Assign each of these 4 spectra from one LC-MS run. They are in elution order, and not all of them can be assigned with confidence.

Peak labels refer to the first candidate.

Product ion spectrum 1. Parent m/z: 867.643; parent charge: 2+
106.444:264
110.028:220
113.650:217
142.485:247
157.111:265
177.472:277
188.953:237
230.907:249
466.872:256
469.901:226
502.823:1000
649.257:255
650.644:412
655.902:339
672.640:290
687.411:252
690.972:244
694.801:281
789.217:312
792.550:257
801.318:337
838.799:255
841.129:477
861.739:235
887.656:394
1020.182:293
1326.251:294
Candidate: unknown

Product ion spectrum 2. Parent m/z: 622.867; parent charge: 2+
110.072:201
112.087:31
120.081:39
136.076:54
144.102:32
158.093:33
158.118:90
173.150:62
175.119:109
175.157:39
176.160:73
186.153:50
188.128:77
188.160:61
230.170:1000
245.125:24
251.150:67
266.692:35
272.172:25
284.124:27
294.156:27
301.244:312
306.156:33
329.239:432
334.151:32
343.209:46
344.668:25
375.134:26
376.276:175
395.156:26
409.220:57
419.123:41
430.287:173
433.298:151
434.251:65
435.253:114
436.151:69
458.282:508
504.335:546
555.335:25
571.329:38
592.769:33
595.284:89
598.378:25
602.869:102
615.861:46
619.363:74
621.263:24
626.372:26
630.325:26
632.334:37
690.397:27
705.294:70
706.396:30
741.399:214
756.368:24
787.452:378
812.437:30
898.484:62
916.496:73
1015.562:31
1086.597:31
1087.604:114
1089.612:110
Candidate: none found

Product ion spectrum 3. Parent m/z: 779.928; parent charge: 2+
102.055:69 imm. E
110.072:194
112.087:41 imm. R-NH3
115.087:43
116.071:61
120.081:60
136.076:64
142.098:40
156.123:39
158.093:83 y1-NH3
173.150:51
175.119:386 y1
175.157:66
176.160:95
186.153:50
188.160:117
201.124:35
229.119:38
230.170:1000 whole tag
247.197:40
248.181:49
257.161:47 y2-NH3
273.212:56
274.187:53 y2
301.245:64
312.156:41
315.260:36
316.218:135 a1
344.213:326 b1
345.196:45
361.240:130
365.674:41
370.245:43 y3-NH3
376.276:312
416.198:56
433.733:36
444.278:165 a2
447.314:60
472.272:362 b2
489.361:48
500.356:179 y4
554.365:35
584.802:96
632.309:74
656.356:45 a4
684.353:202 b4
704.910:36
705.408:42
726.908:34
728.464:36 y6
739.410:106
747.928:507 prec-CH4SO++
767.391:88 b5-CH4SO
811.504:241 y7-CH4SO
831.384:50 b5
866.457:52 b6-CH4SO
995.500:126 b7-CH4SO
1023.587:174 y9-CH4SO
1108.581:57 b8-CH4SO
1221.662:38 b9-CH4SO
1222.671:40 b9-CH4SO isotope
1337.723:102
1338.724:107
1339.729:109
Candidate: (+229.16)-NQPDM(+15.99)VELLVR
Reliability: 90%

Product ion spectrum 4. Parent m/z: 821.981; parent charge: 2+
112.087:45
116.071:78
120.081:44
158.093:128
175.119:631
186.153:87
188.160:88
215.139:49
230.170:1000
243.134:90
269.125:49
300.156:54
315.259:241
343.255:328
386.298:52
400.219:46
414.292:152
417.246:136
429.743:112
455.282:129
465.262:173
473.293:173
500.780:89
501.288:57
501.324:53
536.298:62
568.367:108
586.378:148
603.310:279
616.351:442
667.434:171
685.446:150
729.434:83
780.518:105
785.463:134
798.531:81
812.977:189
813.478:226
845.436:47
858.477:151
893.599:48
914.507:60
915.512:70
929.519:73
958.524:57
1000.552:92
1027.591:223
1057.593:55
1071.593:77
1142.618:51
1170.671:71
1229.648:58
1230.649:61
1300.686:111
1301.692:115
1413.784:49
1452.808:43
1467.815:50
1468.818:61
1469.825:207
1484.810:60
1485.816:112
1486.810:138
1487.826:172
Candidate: no reliable match

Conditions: Taxon: Mus musculus. Recorded for this sample: strain: C57BL/6 background; material: tibialis anterior muscle; health: mixed: healthy and Duchenne muscular dystrophy models; time: 16 weeks of age; multiplexed genotypes: wild type, mdx, mdx52 (3 mice each); fraction: IEF fraction 37. The proteins were cleaved with trypsin. Mass spectrometer: Q Exactive. Fragmentation method: HCD.